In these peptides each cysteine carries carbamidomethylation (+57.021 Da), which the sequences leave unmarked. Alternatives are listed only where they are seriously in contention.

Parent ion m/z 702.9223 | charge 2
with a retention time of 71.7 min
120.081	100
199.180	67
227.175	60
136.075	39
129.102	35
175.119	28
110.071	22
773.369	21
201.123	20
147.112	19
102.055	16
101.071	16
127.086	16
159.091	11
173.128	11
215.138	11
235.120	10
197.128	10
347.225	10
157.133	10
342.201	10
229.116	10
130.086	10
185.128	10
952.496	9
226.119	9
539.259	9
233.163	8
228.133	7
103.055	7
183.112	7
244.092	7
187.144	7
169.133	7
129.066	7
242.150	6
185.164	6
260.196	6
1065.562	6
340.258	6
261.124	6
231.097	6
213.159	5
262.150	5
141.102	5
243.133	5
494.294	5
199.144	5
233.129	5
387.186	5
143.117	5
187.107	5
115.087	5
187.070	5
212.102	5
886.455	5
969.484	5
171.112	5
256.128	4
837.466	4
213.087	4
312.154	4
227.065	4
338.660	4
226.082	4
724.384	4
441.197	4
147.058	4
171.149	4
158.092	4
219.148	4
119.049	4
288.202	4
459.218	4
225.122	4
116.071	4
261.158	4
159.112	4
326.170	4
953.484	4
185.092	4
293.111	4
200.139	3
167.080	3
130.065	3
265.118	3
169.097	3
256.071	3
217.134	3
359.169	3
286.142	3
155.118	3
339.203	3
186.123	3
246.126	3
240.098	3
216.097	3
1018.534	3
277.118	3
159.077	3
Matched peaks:
imm(E) 102.055
imm(F) 120.081
y1-H2O+ 129.102
y1-NH3+ 130.086
y1+ 147.112
a2+ 199.180
b2+ 227.175
y2+ 260.196
b3+ 340.258
int. LLD 342.201
y3+ 347.225
y4+ 494.294
y6+ 724.384
y7+ 837.466
y8+ 952.496
Peptide: LLLLDLTEFSLK - 0.99
PTMs: none
Molecular formula: C67H113N13O19
Calculated monoisotopic mass: 1403.8276 Da
Mass error: +1.8 ppm
Explained intensity: 39%

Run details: Proteins were proteolysed with trypsin. Ions fragmented via HCD.